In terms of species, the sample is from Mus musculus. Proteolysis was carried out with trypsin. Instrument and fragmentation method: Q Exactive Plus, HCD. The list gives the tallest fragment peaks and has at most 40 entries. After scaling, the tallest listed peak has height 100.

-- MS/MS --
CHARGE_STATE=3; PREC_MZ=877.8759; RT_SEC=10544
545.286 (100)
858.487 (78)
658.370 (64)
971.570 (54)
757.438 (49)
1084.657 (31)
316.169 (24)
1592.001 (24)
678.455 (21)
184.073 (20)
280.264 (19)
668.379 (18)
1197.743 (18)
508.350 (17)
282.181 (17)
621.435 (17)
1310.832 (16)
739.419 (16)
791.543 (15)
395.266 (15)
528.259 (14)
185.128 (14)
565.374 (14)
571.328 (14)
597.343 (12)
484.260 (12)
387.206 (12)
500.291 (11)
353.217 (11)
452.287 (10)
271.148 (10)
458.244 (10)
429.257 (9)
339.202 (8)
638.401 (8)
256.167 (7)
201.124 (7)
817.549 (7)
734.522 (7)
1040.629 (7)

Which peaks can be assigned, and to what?
m/z 545.286: y4
m/z 858.487: y7
m/z 971.570: y8
m/z 1084.657: y9
m/z 1197.743: y10
m/z 1310.832: y11
m/z 1592.001: y14
m/z 185.128: b2
m/z 316.169: b3
m/z 429.257: b4
m/z 500.291: b5
m/z 571.328: b6
m/z 658.370: b7
m/z 757.438: b8
m/z 1040.629: b11
m/z 528.259: y4-NH3
m/z 739.419: b8-H2O
m/z 201.124: TV internal
m/z 256.167: IAA internal
m/z 282.181: LPA internal
m/z 339.202: GLPA internal
m/z 387.206: MIAA internal
m/z 395.266: LPAI internal
m/z 484.260: LPC(cam)I internal
m/z 508.350: PAILL internal
m/z 621.435: PAILLL internal

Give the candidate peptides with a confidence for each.
- ALMIAASVLGLPAILLLLTVLPC(cam)IR | high, 99%

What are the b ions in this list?
b2, b3, b4, b5, b6, b7, b8 and b11.

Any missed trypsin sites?
There are none.

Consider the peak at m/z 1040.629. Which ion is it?
At m/z 1040.629: b11, corresponding to the first 11 residues (ALMIAASVLGL), charge 1+.

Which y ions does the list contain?
y4, y7, y8, y9, y10, y11 and y14.